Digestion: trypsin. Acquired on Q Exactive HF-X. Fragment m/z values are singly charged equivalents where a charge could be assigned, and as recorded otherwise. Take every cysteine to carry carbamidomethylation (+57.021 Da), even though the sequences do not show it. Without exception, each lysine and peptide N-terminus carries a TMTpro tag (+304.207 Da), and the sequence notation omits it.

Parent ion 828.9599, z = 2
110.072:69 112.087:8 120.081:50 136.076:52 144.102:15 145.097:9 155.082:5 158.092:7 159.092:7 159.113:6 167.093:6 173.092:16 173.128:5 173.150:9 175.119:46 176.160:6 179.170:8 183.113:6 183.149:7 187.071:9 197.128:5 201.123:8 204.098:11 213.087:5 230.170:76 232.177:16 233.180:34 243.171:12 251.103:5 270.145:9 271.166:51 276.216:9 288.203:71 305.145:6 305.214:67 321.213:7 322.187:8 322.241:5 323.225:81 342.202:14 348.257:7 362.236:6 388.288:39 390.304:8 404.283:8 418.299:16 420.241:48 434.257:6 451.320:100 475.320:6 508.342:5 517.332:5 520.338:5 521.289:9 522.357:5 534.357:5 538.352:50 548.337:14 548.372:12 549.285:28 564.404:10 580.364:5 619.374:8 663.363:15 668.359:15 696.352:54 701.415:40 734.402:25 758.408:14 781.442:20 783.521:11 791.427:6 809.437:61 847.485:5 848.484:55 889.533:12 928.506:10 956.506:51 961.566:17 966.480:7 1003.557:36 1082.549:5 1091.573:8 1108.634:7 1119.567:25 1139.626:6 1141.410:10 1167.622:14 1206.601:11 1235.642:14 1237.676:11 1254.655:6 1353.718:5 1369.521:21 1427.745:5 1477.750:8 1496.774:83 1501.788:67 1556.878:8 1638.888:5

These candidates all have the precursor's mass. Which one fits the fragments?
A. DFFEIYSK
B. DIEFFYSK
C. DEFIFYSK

Choose C, DEFIFYSK. Counting the matched b and y ions gives 8 for A, 10 for B and 14 for C.

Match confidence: 0.99
Peak labels:
m/z 451.320: y(1)
m/z 538.352: y(2)
m/z 701.415: y(3)
m/z 848.484: y(4)
m/z 961.566: y(5)
m/z 1108.634: y(6)
m/z 1237.676: y(7)
m/z 420.241: b(1)
m/z 549.285: b(2)
m/z 696.352: b(3)
m/z 809.437: b(4)
m/z 956.506: b(5)
m/z 1119.567: b(6)
m/z 1206.601: b(7)
m/z 520.338: y(2)-H2O
m/z 791.427: b(4)-H2O
m/z 521.289: a(2)
m/z 668.359: a(3)
m/z 781.442: a(4)
m/z 928.506: a(5)
m/z 1091.573: a(6)
m/z 120.081: imm. F
m/z 136.076: imm. Y
m/z 305.214: whole tag